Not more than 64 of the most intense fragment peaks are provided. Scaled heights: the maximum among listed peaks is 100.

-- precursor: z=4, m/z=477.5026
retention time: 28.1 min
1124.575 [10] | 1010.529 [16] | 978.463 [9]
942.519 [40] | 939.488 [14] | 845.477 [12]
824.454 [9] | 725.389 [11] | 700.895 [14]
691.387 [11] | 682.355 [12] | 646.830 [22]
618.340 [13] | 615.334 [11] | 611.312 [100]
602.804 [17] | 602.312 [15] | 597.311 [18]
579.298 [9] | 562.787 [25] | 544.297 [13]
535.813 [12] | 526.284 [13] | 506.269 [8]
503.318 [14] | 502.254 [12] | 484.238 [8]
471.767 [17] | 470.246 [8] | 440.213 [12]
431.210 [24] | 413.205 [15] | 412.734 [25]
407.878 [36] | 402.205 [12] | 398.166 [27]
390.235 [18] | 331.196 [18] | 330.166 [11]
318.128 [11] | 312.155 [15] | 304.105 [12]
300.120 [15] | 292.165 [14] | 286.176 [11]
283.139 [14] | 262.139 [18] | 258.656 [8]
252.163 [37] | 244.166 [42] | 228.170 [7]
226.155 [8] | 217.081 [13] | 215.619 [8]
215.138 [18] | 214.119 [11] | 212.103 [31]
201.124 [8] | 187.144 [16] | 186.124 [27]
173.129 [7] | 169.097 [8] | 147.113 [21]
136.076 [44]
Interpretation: LTDTIAAPNADVKEHSPK (confidence 99%)
Modifications: none | Chemical formula: C82H135N23O29 | Theoretical neutral mass: 1905.9796 Da | Precursor mass error: +0.9 ppm | Explained intensity: 61% | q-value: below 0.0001 | Observed mass: 1905.981 Da
Fragment annotation:
147.11  y1
169.10  int AP
187.14  a2
212.10  int PN
215.14  b2
217.08  int TD
226.16  y2-18
228.17  int VK
244.17  y2
283.14  int APN
286.18  int TIA
300.12  int TDT-18
312.16  b3-18
318.13  int TDT
330.17  b3
331.20  y3
398.17  int PNAD
407.88  y11^3+
412.73  y7^2+
413.21  b4-18
431.21  b4
470.25  y8^2+
526.28  b5-18
544.30  b5
562.79  y10^2+
602.31  y11-18^2+
602.80  y11-17^2+
611.31  y11^2+
615.33  b6
646.83  y12^2+
682.36  y13^2+
725.39  y6
824.45  y7
939.49  y8
1010.53  y9
1124.58  y10

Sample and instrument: Biological source: Maribacter sp. MAR_2009_72. Sample details: strain: MAR_2009_72 (DSM 29384); material: cells; medium: HaHa_100V with 0.3 g/L casamino acids; treatment: galactose; dose: 2 g/L; time: harvest at OD600 0.25. Protein digestion was performed with trypsin. Tandem mass spectra were obtained on Q Exactive HF by means of HCD fragmentation.